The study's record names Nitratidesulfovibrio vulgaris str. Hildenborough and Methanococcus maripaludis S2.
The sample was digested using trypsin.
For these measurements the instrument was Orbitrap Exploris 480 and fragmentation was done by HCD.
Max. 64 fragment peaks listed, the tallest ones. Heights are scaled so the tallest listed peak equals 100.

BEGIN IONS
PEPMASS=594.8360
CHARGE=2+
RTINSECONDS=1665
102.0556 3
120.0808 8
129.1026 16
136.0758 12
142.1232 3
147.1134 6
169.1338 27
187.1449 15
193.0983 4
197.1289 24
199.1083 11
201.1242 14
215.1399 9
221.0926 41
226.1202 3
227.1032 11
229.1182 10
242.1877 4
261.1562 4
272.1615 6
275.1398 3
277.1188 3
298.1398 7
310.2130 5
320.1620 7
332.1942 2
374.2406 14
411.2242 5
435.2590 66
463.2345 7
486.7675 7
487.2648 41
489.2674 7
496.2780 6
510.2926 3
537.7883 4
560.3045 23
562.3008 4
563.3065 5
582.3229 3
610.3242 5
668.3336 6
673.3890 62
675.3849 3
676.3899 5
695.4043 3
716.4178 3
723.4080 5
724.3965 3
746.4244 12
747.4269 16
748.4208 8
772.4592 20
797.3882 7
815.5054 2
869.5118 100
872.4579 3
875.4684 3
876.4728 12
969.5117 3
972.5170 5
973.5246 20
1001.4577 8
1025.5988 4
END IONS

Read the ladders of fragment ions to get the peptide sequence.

The neutral mass is 1187.657 Da for the 2+ precursor at m/z 594.8360.

y ladder as read from the C-terminus, with water plus a proton (19.018) as the base:
y1 147.1134: +128.0956 = K
y(n) 374.2406: +227.1272 = a gap (could be A + R, or L/I + N, or Q + V, in either order)
y(n) 489.2674: +115.0268 = D
y(n) 560.3045: +71.0371 = A
y(n) 673.3890: +113.0845 = L/I
y(n) 772.4592: +99.0702 = V
y(n) 869.5118: +97.0526 = P
y(n) 1025.5988: +156.0870 = a gap (could be R, or G + V, in either order)
Mass difference, last y ion to MH+: 163.07 = Y

The b series is read from the N-terminus and starts from a proton (1.007):
b2 221.0926: +220.0853 = a gap (could be G + Y, in either order)
b3 320.1620: +99.0694 = V
b(n) 872.4579: +552.2959 = a gap (residues unknown)
MH+ minus water minus the last b ion: 298.20 = a gap (residues unknown)

b 221.0926 plus y 1025.5988 differs from the neutral mass plus two protons by 57.02 = G
b 872.4579 plus y 374.2406 differs from the neutral mass plus two protons by 57.03 = G
b 872.4579 plus y 147.1134 differs from the neutral mass plus two protons by 170.10 = a gap (could be A + V, or G + L/I, in either order)

Reading, N- to C-terminus: YGVPVLADG[170.10]K (unresolved stretches are given as masses). L stands for leucine or isoleucine, which have the same mass.

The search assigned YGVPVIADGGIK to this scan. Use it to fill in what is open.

170.10: GI, 170.106 by calculation
Whole peptide: calculated 1187.655 Da, measured 1187.657.

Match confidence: 0.99
Peaks accounted for: y1-H2O+ at 129.1026, immonium Y at 136.0758, y1+ at 147.1134, int VP-CO at 169.1338, a2+ at 193.0983, int VP at 197.1289, b2+ at 221.0926, y2-H2O+ at 242.1877, int PVI at 310.2130, b3+ at 320.1620, y4+ at 374.2406, y9++ at 435.2590, y5+ at 489.2674, int PVIAD at 496.2780, y6+ at 560.3045, y7+ at 673.3890, y8+ at 772.4592, y9+ at 869.5118, b9+ at 872.4579, y11+ at 1025.5988
Probably co-isolated: ITPEALVMANK, 2+, precursor 593.83. Ions: b2+ at 215.1399, y2+ at 261.1562, y3+ at 332.1942, y4+ at 463.2345, y5+ at 562.3008, y6+ at 675.3849, y7+ at 746.4244, y8+ at 875.4684, y9+ at 972.5170